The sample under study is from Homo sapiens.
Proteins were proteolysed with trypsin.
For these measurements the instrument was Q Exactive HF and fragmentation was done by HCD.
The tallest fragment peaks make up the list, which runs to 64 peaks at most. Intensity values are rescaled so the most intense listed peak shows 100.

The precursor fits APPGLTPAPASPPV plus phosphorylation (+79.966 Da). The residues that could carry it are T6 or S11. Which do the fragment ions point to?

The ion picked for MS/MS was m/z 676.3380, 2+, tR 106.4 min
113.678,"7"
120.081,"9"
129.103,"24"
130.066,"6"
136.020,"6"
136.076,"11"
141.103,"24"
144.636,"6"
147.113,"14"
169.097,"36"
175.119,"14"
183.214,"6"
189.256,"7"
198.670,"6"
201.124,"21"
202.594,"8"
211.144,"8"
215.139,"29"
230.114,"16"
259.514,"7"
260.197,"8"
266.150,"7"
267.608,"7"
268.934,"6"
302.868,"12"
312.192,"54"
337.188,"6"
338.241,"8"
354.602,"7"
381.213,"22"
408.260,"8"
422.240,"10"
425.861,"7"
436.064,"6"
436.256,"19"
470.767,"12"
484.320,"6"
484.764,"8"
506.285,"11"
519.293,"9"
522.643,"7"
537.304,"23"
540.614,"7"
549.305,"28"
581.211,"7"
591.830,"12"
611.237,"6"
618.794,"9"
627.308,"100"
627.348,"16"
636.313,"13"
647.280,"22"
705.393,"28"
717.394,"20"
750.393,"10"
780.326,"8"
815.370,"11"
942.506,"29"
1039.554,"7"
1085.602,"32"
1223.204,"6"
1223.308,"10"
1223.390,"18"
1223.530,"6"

The observation of b6+ at 537.304, y6+ at 647.280 and b8+ at 705.393 is consistent with S11 and inconsistent with T6. S11 carries the modification: APPGLTPAPAS[+79.9663]PPV.

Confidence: 0.99
Peak identities: a2+ (141.103), b2+ (169.097), y2+ (215.139), b3+ (266.150), y3+ (312.192), int. PAPA (337.188), y4-H3PO4+ (381.213), a5+ (408.260), b5+ (436.256), b6-H2O+ (519.293), b6+ (537.304), y6-H3PO4+ (549.305), p-H3PO4++ (627.348), y6+ (647.280), b8+ (705.393), y8-H3PO4+ (717.394), y8+ (815.370), b11-H3PO4+ (942.506), b12-H3PO4+ (1039.554), y12-H3PO4+ (1085.602)